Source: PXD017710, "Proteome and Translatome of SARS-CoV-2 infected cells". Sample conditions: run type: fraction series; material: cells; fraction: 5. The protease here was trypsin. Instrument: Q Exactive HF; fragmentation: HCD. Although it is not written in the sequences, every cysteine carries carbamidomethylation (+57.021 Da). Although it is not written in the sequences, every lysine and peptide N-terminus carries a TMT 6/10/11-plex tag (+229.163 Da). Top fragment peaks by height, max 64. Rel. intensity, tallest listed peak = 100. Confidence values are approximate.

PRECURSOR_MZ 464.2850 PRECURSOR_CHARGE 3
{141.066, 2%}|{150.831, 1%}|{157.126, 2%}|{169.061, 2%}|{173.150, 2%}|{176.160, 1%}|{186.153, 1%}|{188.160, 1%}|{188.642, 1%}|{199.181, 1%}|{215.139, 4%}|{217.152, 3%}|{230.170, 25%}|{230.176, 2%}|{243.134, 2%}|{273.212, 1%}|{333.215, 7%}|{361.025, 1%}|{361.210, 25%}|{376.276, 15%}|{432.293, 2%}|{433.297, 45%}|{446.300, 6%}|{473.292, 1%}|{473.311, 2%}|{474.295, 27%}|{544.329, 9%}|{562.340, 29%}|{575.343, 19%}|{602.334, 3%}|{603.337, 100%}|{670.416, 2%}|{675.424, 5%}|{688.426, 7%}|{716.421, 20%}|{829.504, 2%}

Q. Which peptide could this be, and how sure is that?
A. MLEILEGK 99%

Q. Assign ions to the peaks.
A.
  376.276 y1 +K
  188.642 y1++
  433.297 y2 +G
  217.152 y2++
  562.340 y3 +E
  675.424 y4 +L
  361.210 b1 +M
  474.295 b2 +L
  603.337 b3 +E
  716.421 b4 +I
  829.504 b5 +L
  544.329 y3-H2O
  333.215 a1
  446.300 a2
  575.343 a3
  688.426 a4
  215.139 int(LE-CO)
  243.134 int(LE)
  230.170 whole tag